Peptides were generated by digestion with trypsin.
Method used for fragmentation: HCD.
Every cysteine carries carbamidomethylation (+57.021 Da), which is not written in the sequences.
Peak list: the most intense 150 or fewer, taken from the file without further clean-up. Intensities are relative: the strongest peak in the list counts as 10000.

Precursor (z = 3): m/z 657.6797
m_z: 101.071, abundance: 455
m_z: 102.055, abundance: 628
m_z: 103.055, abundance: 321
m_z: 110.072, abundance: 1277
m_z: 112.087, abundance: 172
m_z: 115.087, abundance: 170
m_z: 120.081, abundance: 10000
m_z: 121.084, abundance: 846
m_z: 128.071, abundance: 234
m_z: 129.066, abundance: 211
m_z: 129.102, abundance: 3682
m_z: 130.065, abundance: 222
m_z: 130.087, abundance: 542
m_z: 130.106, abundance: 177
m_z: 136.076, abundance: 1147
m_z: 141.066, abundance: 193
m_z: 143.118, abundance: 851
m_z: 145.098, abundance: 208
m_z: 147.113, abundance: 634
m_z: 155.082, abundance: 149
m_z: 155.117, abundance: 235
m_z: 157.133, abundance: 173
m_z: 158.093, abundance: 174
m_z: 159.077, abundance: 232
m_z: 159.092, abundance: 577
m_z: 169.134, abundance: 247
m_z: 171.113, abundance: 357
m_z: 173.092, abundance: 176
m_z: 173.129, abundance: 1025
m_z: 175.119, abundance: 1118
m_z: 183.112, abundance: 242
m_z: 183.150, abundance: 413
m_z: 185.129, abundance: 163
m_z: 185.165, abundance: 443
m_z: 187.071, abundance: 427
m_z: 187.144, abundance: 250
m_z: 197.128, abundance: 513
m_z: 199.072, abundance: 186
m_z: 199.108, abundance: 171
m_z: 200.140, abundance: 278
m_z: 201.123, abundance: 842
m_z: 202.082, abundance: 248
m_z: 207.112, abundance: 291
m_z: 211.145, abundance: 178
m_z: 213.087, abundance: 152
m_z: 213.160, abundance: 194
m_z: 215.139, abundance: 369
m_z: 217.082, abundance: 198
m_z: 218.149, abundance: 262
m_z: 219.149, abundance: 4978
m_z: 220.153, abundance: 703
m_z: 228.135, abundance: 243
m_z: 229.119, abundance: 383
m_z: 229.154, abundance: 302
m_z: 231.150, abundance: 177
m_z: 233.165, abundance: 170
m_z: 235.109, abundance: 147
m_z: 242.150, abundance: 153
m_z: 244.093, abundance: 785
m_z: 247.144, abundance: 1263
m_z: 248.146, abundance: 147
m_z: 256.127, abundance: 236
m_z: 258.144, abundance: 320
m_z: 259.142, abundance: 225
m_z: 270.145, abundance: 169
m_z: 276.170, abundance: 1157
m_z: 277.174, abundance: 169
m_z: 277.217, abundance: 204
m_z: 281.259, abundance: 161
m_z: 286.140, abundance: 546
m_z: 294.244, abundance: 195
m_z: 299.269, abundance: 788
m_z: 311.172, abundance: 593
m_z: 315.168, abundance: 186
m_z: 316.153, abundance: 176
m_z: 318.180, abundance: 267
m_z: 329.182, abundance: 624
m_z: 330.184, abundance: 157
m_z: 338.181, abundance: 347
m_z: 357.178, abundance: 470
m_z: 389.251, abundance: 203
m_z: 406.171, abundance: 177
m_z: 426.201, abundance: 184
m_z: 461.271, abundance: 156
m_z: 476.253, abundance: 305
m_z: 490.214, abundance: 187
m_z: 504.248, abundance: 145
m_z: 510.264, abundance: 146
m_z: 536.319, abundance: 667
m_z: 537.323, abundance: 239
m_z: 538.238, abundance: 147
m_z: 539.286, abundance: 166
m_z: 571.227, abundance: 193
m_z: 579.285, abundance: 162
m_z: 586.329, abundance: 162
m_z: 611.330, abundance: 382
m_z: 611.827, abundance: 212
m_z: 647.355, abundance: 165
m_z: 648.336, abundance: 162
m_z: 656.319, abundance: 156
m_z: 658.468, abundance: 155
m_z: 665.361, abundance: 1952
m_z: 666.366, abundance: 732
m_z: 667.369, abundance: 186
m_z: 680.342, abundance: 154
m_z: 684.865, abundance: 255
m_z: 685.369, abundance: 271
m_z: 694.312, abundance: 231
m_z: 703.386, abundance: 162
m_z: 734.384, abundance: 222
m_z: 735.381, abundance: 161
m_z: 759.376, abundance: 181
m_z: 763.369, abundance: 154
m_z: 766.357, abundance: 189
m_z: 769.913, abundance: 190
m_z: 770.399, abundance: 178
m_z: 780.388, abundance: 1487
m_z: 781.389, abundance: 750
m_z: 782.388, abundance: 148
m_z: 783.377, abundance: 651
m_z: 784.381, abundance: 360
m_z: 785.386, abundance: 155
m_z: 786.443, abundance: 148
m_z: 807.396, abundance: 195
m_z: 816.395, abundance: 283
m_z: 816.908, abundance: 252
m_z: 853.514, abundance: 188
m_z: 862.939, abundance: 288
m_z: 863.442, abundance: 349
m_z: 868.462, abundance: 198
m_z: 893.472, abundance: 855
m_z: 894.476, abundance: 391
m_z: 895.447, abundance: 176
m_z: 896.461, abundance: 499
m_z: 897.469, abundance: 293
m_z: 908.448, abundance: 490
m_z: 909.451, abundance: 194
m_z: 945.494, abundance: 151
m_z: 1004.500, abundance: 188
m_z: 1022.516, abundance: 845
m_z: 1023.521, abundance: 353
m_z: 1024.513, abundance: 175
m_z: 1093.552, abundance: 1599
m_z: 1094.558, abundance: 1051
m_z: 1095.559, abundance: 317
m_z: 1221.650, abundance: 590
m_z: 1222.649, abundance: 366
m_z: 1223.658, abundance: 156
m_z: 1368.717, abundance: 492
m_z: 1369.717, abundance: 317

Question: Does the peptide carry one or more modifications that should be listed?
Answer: Yes, this peptide carries deamidation on N12.

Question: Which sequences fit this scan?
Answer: FVADGIFKAELN[+0.9840]EFLTR [firm, 99%]

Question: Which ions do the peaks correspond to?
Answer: 102.055 immonium E | 112.087 immonium R-NH3 | 120.081 immonium F | 121.084 immonium F isotope | 143.118 int. VA-CO | 158.093 y1-NH3 | 159.077 int. AD-CO | 171.113 int. VA | 175.119 y1 | 187.071 int. AD | 187.144 int. LT-CO | 197.128 int. LT-H2O | 200.140 int. KA | 201.123 int. LN[+0.9840]-CO | 215.139 int. LT | 219.149 a2 | 220.153 a2 isotope | 229.119 int. LN[+0.9840] | 244.093 int. ADG | 247.144 b2 | 248.146 b2 isotope | 259.142 y2-NH3 | 276.170 y2 | 277.174 y2 isotope | 286.140 int. VAD | 311.172 int. KAE-H2O | 318.180 b3 | 329.182 int. KAE | 330.184 int. KAE isotope | 357.178 int. ADGI | 389.251 y3 | 476.253 int. FKAE | 536.319 y4 | 537.323 y4 isotope | 611.330 y10++ | 611.827 y10++ isotope | 647.355 y5-H2O | 648.336 y5-NH3 | 665.361 y5 | 666.366 y5 isotope | 667.369 y5 2nd isotope | 684.865 y11++ | 685.369 y11++ isotope | 763.369 y6-NH3 | 769.913 y13++ | 780.388 y6 | 781.389 y6 isotope | 782.388 y6 2nd isotope | 783.377 b14-NH3++ | 862.939 y15++ | 863.442 y15++ isotope | 893.472 y7 | 894.476 y7 isotope | 1004.500 y8-H2O | 1022.516 y8 | 1023.521 y8 isotope | 1093.552 y9 | 1094.558 y9 isotope | 1095.559 y9 2nd isotope | 1221.650 y10 | 1222.649 y10 isotope | 1223.658 y10 2nd isotope | 1368.717 y11 | 1369.717 y11 isotope

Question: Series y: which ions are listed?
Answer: y1, y2, y3, y4, y5, y6, y7, y8, y9, y10, y11, y13 and y15.

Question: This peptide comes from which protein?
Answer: Small ribosomal subunit protein uS3 (RPS3, P23396), residues 11 to 27.

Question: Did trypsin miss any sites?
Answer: The missed-cleavage count is 1, with no cut after K8.

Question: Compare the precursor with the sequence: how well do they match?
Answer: Against the calculated m/z of 657.6789, the error is +1.2 ppm.